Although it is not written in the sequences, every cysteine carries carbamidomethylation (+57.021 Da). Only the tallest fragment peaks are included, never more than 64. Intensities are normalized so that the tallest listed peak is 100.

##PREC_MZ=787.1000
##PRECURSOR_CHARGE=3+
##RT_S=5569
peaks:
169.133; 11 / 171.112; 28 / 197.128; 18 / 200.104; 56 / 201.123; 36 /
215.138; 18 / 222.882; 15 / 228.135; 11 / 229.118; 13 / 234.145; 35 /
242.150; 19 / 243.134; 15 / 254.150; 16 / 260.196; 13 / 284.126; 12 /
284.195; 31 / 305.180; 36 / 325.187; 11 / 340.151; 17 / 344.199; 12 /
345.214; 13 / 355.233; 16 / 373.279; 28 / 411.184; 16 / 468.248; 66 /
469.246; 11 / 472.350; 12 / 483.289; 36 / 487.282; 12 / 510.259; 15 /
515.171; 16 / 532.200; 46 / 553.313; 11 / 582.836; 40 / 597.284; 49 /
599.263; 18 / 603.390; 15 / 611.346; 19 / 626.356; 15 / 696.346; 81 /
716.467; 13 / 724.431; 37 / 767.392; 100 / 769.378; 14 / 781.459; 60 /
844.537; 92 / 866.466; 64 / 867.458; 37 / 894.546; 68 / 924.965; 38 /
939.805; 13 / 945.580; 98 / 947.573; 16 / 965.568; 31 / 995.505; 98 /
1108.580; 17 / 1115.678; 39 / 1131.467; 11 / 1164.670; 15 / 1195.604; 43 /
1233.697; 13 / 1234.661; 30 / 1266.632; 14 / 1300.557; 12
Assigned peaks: 171.112 is b2 | 200.104 is int QA | 201.123 is int SL | 215.138 is int LE-CO | 229.118 is int EV | 234.145 is y2 | 242.150 is int GIA | 243.134 is int LE | 284.195 is b3 | 305.180 is y3 | 355.233 is b4 | 468.248 is y4 | 597.284 is y5 | 611.346 is b7 | 696.346 is y6 | 724.431 is b8 | 767.392 is y7 | 781.459 is b9 | 866.466 is y8 | 894.546 is b10 | 947.573 is b11-H2O | 965.568 is b11 | 995.505 is y9 | 1108.580 is y10 | 1164.670 is b13 | 1195.604 is y11 | 1233.697 is b14-H2O | 1234.661 is b14-NH3
Peptide matches: {"IGIAGQALGIAQASLEVAVEYASK": 0.99}
Chemical formula: C105H175N27O34
Calculated monoisotopic mass: 2358.2795 Da
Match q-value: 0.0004
From protein: Short-chain specific acyl-CoA dehydrogenase, mitochondrial (PSYICH_LOCUS10428, A0A9P0GGQ0)
Position in protein: 265-288

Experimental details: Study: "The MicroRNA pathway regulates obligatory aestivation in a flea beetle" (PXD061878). Organism(s): Psylliodes chrysocephalus. The peptides come from proteins digested with trypsin. Instrument = Q Exactive; fragmentation = HCD.